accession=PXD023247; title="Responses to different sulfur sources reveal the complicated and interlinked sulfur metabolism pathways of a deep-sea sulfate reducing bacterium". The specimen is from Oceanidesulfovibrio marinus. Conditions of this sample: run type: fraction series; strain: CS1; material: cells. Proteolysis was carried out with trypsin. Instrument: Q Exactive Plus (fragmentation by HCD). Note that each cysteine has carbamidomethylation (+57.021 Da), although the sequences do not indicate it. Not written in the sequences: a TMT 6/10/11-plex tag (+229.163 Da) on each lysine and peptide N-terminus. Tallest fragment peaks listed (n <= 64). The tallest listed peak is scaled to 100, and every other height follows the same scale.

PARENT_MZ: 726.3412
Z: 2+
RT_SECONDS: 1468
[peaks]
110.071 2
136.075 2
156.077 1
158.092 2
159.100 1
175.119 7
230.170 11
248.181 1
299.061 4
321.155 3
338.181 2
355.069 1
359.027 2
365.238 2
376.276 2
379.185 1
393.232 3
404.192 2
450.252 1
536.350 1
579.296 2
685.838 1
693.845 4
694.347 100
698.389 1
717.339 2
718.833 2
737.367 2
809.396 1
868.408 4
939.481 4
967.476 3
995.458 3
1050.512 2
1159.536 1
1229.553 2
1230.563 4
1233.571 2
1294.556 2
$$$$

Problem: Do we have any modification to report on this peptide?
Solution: Yes, it carries oxidation on M8.

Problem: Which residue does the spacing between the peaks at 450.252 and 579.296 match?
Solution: The step is 129.044; glutamate (E) has residue mass 129.043 and matches it.

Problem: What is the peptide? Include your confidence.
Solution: YGESAMVM(ox)YR
Certainty: highly likely, 90%
Not ruled out: -

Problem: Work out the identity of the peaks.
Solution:
| m/z | ion |
|---|---|
| 175.12 | y(1) +R |
| 338.18 | y(2) +Y |
| 393.23 | b(1) +Y |
| 450.25 | b(2) +G |
| 579.30 | b(3) +E |
| 737.37 | b(5) +SA |
| 868.41 | b(6) +M |
| 967.48 | b(7) +V |
| 158.09 | y(1)-17 |
| 321.16 | y(2)-17 |
| 809.40 | y(7)-64 |
| 995.46 | y(9)-64 |
| 1050.51 | b(8)-64 |
| 365.24 | a(1) |
| 939.48 | a(7) |
| 694.35 | parent-64(2+) |
| 717.34 | parent-18(2+) |
| 136.08 | imm(Y) |
| 230.17 | whole tag |